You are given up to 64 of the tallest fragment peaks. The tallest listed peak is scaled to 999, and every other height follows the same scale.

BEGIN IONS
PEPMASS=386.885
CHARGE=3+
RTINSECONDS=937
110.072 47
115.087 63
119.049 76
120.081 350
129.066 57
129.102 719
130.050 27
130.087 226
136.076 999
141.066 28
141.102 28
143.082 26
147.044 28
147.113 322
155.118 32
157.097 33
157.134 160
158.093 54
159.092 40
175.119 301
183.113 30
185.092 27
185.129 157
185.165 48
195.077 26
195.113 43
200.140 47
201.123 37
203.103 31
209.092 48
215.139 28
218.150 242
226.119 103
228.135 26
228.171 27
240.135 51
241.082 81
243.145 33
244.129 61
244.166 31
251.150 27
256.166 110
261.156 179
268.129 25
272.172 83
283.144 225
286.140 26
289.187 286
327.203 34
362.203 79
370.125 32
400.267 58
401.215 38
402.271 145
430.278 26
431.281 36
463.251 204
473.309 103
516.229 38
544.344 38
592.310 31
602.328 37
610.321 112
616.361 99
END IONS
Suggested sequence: VKEEEAALAAK 0.99
Mods: none
Monoisotopic mass: 1157.6292 Da
Share of listed intensity explained: 35%
Bond coverage: 7 of 10
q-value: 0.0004
Source protein: Periplakin (Ppl, Q9R269)
Residues: 833-843
Order not fixed by the main ion series: V1-K2
Annotated peaks:
y1 147.113
y2 218.150
y3 289.187
y4 402.271
y5 473.309
y6 544.344
b2 228.171
y1-H2O 129.102
y1-NH3 130.087
y2-H2O 200.140
y2-NH3 201.123
AAL internal 256.166
AALA internal 327.203
KEEE internal 516.229

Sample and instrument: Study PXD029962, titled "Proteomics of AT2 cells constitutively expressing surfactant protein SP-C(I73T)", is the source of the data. The sample analysed here came from Mus musculus. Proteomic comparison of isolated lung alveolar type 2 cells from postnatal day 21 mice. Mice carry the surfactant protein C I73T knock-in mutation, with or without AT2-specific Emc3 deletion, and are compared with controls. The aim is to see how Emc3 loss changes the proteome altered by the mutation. Recorded for this sample: strain: C57BL/6J; material: isolated lung alveolar type 2 cells; genotype: wild type (WT/CreERT). Proteins were digested with trypsin. The mass spectrometer used was Q Exactive HF, with HCD as the fragmentation method.